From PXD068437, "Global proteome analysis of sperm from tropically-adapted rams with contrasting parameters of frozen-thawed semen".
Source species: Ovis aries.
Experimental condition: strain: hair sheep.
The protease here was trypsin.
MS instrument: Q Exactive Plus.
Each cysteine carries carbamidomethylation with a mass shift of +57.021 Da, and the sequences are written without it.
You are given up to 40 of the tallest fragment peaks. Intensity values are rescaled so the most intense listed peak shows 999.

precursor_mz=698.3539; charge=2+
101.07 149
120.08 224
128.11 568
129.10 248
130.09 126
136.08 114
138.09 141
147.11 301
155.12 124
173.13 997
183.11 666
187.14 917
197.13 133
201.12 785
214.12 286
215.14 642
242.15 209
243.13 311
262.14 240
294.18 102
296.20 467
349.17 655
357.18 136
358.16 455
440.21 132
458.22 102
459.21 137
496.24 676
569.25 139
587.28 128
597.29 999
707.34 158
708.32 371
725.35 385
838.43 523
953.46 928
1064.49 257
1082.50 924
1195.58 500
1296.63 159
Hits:
* VTLEDLQTFSDK: confident, 99%
Mods: none | Calculated mass: 1394.6929 Da | Error: +0.2 ppm | Share of listed intensity explained: 89% | Bonds covered: 11 of 11 | Protein's organism: Ovis aries | Precursor neutral mass: 1394.693 Da | Order not fixed by the main ion series: none
Marked peaks:
mz,ion
101.07,Q immonium
120.08,F immonium
129.10,y1-H2O
130.09,y1-NH3
147.11,y1
173.13,a2
183.11,b2-H2O
187.14,int. TL-CO
197.13,int. TL-H2O
201.12,b2
215.14,int. TL
242.15,int. LQ
243.13,int. LE
262.14,y2
296.20,b3-H2O
349.17,y3
357.18,int. DLQ
358.16,int. LED
458.22,int. DLQT
459.21,int. TLED
496.24,y4
597.29,y5
707.34,y6-H2O
708.32,y6-NH3
725.35,y6
838.43,y7
953.46,y8
1064.49,y9-H2O
1082.50,y9
1195.58,y10
1296.63,y11